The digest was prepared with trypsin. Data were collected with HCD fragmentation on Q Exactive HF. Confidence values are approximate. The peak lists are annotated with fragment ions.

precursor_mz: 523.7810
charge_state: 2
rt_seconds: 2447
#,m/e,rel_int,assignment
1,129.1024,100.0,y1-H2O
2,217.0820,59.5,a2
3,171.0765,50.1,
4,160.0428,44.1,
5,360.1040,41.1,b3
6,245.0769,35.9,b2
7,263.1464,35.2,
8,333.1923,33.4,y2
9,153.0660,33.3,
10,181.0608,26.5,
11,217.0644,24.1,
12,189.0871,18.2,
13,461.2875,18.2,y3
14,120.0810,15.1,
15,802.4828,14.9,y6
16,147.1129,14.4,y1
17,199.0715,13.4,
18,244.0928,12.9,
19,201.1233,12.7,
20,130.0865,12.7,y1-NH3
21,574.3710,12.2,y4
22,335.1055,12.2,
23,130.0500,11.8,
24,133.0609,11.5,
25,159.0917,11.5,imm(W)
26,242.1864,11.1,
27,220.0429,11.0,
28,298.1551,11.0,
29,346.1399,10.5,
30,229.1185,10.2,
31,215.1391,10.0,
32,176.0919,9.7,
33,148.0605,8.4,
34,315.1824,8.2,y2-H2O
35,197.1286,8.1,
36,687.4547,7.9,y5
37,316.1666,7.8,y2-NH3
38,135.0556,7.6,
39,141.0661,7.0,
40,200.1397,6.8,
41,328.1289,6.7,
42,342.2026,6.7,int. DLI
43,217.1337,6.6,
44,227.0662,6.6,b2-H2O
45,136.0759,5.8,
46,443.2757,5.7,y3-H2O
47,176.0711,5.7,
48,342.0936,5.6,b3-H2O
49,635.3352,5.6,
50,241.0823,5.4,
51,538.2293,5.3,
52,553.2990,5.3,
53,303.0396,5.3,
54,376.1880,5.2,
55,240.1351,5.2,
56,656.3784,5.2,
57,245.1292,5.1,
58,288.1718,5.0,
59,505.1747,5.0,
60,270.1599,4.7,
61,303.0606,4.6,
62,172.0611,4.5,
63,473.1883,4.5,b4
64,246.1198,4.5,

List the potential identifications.
1. DEDLIKWK | 0.99

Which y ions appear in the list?
y1, y2, y3, y4, y5 and y6.

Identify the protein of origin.
Bifunctional purine biosynthesis protein ATIC (ATIC, P31939), residues 502 to 509.

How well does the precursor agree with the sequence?
The m/z should be 523.7795 in theory, so the error is +2.9 ppm.